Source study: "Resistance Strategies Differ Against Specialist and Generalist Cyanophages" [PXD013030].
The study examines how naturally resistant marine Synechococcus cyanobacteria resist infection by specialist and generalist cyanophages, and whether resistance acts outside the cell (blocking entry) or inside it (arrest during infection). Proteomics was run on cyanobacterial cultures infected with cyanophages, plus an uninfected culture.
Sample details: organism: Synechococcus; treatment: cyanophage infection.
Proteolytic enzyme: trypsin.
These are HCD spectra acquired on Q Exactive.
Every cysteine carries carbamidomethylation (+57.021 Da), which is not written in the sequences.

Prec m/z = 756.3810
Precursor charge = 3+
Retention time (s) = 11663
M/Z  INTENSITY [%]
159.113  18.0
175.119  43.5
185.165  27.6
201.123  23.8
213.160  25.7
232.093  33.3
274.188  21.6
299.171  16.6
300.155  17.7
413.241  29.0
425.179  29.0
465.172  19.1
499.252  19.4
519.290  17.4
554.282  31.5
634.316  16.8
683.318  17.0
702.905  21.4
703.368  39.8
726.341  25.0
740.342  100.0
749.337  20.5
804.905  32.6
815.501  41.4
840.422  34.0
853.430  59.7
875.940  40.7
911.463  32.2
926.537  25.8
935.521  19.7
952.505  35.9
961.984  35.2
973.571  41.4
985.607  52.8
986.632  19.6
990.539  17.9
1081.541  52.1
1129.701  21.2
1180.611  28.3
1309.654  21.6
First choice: SGSLTAAAGELEVEVLGEGGHGAR
Certainty: 0.99
Modified residues: none; Calculated mass: 2266.1190 Da; Share of listed intensity explained: 58%; Cleavages seen: 15 of 23; Neutral mass: 2266.121 Da; Order not shown by the fragments: S1-S3, G9-L11, G19-A23
Ions assigned:
mz,ion
740.342,y8
853.430,y9
1081.541,y11
175.119,y1
875.940,y18^2
952.505,y10
961.984,y20^2
840.422,y17^2
232.093,b3
804.905,y16^2
911.463,y19^2
554.282,y6
1180.611,y12
185.165,VL-28 internal
213.160,VL internal
201.123,SL internal
1309.654,y13
499.252,b6-18
300.155,GEL internal
683.318,y7